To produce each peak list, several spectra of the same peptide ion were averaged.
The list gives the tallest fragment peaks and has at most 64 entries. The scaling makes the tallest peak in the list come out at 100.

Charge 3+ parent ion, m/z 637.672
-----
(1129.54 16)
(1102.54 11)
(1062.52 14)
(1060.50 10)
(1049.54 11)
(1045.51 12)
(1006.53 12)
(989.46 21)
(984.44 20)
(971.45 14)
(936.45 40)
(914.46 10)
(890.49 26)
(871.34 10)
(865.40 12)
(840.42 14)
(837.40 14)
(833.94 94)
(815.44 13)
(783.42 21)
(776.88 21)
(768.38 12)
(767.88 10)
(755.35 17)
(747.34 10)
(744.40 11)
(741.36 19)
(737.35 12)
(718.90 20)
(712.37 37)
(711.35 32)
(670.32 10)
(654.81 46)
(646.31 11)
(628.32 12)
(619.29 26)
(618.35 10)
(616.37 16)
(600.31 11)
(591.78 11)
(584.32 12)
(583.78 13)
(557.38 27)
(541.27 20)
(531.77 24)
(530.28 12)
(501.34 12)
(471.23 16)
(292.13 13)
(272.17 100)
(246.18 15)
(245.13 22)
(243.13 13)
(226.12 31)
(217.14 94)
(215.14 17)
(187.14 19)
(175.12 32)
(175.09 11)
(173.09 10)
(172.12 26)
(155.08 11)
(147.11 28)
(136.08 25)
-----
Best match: MLTEGERVEHIDAALVK
Chance of being right: 99%
Share of listed intensity explained: 30%
Fragment annotation: y1+ = 147.11, a2+ = 217.14, b2+ = 245.13, y2+ = 246.18, y5+ = 501.34, b10++ = 591.78, y6+ = 616.37, y13++ = 718.90, b13++ = 741.36, b14++ = 776.88, y14++ = 783.42, y15++ = 833.94, y16++ = 890.49, b9+ = 1045.51

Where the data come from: The sample originates from Escherichia coli. The experiment used HCD for fragmentation.